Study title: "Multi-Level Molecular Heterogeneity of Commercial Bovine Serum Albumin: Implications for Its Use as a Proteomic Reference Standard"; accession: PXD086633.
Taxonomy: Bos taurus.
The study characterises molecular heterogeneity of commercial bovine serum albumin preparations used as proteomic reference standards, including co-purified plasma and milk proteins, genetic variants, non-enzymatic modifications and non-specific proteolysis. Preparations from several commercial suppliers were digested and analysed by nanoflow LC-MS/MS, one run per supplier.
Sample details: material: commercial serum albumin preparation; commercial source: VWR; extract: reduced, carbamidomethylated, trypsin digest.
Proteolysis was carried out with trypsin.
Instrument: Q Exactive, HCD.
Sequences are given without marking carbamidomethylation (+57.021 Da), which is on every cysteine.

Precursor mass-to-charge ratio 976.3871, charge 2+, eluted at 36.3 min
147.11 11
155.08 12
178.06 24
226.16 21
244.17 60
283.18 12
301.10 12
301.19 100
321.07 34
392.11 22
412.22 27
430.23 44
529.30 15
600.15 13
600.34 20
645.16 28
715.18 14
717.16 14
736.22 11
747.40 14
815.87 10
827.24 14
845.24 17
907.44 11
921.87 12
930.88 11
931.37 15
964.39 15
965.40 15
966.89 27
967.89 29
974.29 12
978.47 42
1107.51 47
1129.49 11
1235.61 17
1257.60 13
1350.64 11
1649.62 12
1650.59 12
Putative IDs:
1. CCAADDKEACFAVEGPK + an aluminium ion in place of three protons (+23.958 Da) (site open) | highly likely, 90%
Protein: Albumin (ALB, P02769) | Location: 581-597 | Species: Bos taurus | Neutral mass: 1950.760 Da
Ions assigned:
147.11 y1
155.08 int. GP
226.16 y2-H2O
244.17 y2
283.18 y3-H2O
301.19 y3
321.07 b2
392.11 b3
412.22 y4-H2O
430.23 y4
529.30 y5
600.34 y6
747.40 y7
827.24 b7-H2O
907.44 y8
974.29 b8
978.47 y9
1107.51 y10
1235.61 y11
1350.64 y12